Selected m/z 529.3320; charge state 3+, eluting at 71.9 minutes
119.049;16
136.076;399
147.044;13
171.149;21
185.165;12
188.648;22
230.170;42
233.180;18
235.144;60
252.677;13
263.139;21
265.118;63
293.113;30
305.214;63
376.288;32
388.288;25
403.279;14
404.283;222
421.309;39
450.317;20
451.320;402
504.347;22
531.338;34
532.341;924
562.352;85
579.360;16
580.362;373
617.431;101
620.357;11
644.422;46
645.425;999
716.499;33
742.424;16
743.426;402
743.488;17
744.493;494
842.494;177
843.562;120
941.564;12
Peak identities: 645.425 b3, 532.341 b2, 744.493 b4, 451.320 y1, 743.426 y3, 136.076 Imm-Y, 580.362 y2, 404.283 b1, 842.494 y4, 843.562 b5, 617.431 a3, 562.352 y2-H2O, 265.118 internal YE-CO, 305.214 cleaved tag, 235.144 internal VY-CO, 716.499 a4, 376.288 a1, 293.113 internal YE, 504.347 a2, 263.139 internal VY, 941.564 y5
Matches:
  [TMTpro]-VQIVVYEK[TMTpro] (99%)
Modified residues: a TMTpro tag on the N-terminus and a TMTpro tag on K8 | Chemical formula: C62[13C]14H126N12[15N]4O19 | Error: +0.3 ppm | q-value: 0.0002 | From protein: Pcyox1l protein (Pcyox1l, B5DEI0) | Position in protein: 53-60 | Neutral mass: 1584.974 Da

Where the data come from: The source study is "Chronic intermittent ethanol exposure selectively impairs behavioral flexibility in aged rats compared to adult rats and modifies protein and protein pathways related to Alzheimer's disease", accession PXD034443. Sample source (organism): Rattus norvegicus. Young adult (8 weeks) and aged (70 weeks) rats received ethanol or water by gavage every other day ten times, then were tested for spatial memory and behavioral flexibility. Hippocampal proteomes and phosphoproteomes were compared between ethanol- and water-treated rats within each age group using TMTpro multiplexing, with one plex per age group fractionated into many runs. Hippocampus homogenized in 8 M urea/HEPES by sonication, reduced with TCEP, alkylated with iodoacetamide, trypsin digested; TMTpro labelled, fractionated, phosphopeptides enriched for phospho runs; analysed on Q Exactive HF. The sample: material: hippocampus; time: young adult (8 weeks old at start); tmt mix: ethanol gavage and water gavage rats; fraction: 11. The protein sample was treated with trypsin for digestion. Acquisition instrument: Q Exactive HF.